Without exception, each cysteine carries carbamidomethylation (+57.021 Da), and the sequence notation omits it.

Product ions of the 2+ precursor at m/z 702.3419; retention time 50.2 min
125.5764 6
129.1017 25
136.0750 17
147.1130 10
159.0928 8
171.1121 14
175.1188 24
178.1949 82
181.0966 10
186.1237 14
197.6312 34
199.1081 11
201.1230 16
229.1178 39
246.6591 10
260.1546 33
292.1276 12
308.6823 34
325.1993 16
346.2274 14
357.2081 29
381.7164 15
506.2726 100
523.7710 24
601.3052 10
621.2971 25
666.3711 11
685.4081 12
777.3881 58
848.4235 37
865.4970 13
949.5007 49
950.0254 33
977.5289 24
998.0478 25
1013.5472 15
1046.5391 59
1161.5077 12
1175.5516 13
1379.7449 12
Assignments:
| m/z | ion |
|---|---|
| 175.12 | y1 +R |
| 506.27 | y4 +PYA |
| 621.30 | y5 +D |
| 777.39 | y7 +GV |
| 848.42 | y8 +A |
| 1046.54 | y10 +PT |
| 523.77 | y10²⁺ |
| 229.12 | b2 +LD |
| 201.12 | a2 |
| 171.11 | internal-PT-CO |
| 181.10 | internal-PT-H2O |
| 199.11 | internal-PT |
| 136.08 | imm. Y |
Top candidate: LDEPTAGVDPYAR, 99%
Mods: none
Mass error: -2.6 ppm
Explained intensity: 43%
Cleavages seen: 7 of 12
Protein: ATP-binding cassette sub-family A member 2 (ABCA2, Q9BZC7)
Location: 1146-1158
Protein's organism: Homo sapiens

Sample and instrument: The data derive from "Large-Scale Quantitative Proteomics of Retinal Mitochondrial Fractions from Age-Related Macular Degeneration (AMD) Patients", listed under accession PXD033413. The sample derives from Homo sapiens. The sample: material: retinal pigment epithelium, organelle-enriched fraction; clinical group: early AMD (Minnesota Grading System stage 2). Enzymatic digestion was performed using trypsin. Data acquired on Orbitrap Fusion Lumos.